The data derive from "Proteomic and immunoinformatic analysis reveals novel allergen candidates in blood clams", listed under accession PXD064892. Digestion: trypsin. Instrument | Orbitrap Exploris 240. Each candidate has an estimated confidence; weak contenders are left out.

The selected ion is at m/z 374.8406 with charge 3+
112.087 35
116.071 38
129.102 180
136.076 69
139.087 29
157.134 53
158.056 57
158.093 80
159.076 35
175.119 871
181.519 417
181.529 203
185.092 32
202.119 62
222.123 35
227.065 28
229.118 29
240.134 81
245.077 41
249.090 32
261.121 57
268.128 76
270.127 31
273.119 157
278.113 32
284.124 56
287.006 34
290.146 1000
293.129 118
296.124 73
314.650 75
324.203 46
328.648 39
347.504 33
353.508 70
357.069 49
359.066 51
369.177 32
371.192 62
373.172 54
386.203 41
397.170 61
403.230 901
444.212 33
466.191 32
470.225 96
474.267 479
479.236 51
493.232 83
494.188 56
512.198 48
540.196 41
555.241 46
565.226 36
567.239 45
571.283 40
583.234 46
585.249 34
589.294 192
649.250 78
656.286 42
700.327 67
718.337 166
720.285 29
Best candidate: M(ox)EKEN(deam)ALDR
Est. probability: 0.99
Modifications: oxidation on M1 and deamidation on N5
Chemical formula: C44H75N13O19S
Precursor error: -2.1 ppm
Matched intensity: 65%
Backbone bonds with an ion: 6 of 8
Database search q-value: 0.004
Measured neutral mass: 1121.500 Da
Marked peaks: 175.119 = y1 +R | 290.146 = y2 +D | 403.230 = y3 +L | 202.119 = y3^2+ | 474.267 = y4 +A | 589.294 = y5 +N(deam) | 718.337 = y6 +E | 649.250 = b5 | 720.285 = b6 +A | 158.093 = y1-17 | 273.119 = y2-17 | 386.203 = y3-17 | 571.283 = y5-18 | 700.327 = y6-18 | 479.236 = y8-18^2+ | 470.225 = b4-64 | 585.249 = b5-64 | 656.286 = b6-64 | 466.191 = b8-17^2+ | 249.090 = a2 | 353.508 = precursor-64^3+ | 227.065 = internal-EN(deam)-18 | 229.118 = internal-LD | 245.077 = internal-EN(deam) | 373.172 = internal-KEN(deam) | 444.212 = internal-KEN(deam)A | 112.087 = imm R-17